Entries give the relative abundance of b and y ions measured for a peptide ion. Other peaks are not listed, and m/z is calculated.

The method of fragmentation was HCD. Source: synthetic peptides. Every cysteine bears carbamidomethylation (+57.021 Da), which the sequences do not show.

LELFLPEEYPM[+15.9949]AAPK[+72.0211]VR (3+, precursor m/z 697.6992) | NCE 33
175.119 [651] <y1>
243.134 [729] <b2>
274.187 [225] <y2>
286.182 [70] <y4++>
321.700 [44] <y5++>
356.218 [368] <b3>
357.219 [99] <y6++>
479.263 [798] <y8++>
503.286 [191] <b4>
560.795 [76] <y9++>
571.356 [1000] <y4>
616.370 [87] <b5>
642.393 [209] <y5>
713.423 [496] <b6>
713.430 [496] <y6>
738.364 [92] <y12++>
860.466 [195] <y7>
957.519 [647] <y8>
1120.582 [107] <y9>
1475.720 [79] <y12>

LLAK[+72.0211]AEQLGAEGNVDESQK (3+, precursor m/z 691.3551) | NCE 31
138.089 [23] <y2++>
147.113 [127] <y1>
227.175 [262] <b2>
298.213 [39] <b3>
362.203 [61] <y3>
491.246 [177] <y4>
498.329 [20] <b4>
498.790 [149] <b9++>
569.366 [88] <b5>
606.273 [130] <y5>
627.340 [42] <b12++>
684.362 [53] <b13++>
698.408 [82] <b6>
705.341 [80] <y6>
791.410 [107] <b15++>
819.384 [175] <y7>
826.467 [158] <b7>
876.406 [1000] <y8>
979.987 [69] <y18++>
996.572 [20] <b9>
1005.448 [119] <y9>
1076.485 [273] <y10>
1133.507 [105] <y11>
1246.591 [54] <y12>

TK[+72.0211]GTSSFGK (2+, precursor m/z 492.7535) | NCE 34
147.113 [54] <y1>
204.134 [183] <y2>
302.171 [147] <b2>
351.203 [133] <y3>
359.193 [56] <b3>
419.701 [5] <b8++>
438.235 [89] <y4>
442.230 [113] <y8++>
460.240 [9] <b4>
525.267 [114] <y5>
547.272 [1] <b5>
626.314 [100] <y6>
634.304 [3] <b6>
683.336 [1000] <y7>
838.394 [3] <b8>
883.452 [103] <y8>

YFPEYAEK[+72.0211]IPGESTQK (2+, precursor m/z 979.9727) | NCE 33
147.113 [55] <y1>
275.171 [24] <y2>
311.139 [39] <b2>
376.219 [33] <y3>
463.251 [76] <y4>
649.315 [26] <y6>
746.368 [1000] <y7>
824.907 [34] <y14++>
859.452 [167] <y8>
1059.568 [92] <y9>
1100.494 [18] <b8>
1188.611 [99] <y10>
1259.648 [134] <y11>
1422.711 [70] <y12>
1648.807 [28] <y14>

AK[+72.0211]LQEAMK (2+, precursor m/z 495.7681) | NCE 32
147.113 [366] <y1>
272.160 [541] <b2>
278.153 [142] <y2>
321.676 [37] <b5++>
349.190 [144] <y3>
360.191 [77] <y6++>
385.245 [82] <b3>
460.250 [188] <y7++>
478.233 [310] <y4>
606.292 [190] <y5>
642.346 [24] <b5>
713.383 [24] <b6>
719.376 [1000] <y6>
919.492 [69] <y7>

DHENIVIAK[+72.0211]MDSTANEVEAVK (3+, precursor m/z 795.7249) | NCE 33
147.113 [230] <y1>
246.181 [103] <y2>
253.093 [169] <b2>
273.168 [28] <y5++>
317.218 [161] <y3>
354.669 [41] <b6++>
382.136 [139] <b3>
411.211 [32] <b7++>
446.261 [245] <y4>
446.730 [15] <b8++>
496.179 [353] <b4>
545.329 [152] <y5>
546.788 [29] <b9++>
609.263 [833] <b5>
674.372 [96] <y6>
708.331 [1000] <b6>
713.338 [25] <b12++>
788.415 [315] <y7>
799.380 [15] <b14++>
821.415 [606] <b7>
859.452 [405] <y8>
892.452 [760] <b8>
920.923 [28] <b16++>
960.500 [230] <y9>
1047.532 [354] <y10>
1092.568 [335] <b9>
1162.559 [604] <y11>
1223.609 [41] <b10>
1293.599 [372] <y12>
1338.636 [36] <b11>
1493.715 [47] <y13>
1564.752 [40] <y14>

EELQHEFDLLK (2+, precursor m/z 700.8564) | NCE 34
147.113 [1000] <y1>
259.092 [363] <b2>
260.197 [532] <y2>
373.281 [294] <y3>
451.243 [89] <y7++>
635.376 [134] <y5>
764.419 [184] <y6>
901.478 [609] <y7>
1028.432 [391] <b8>
1141.516 [164] <b9>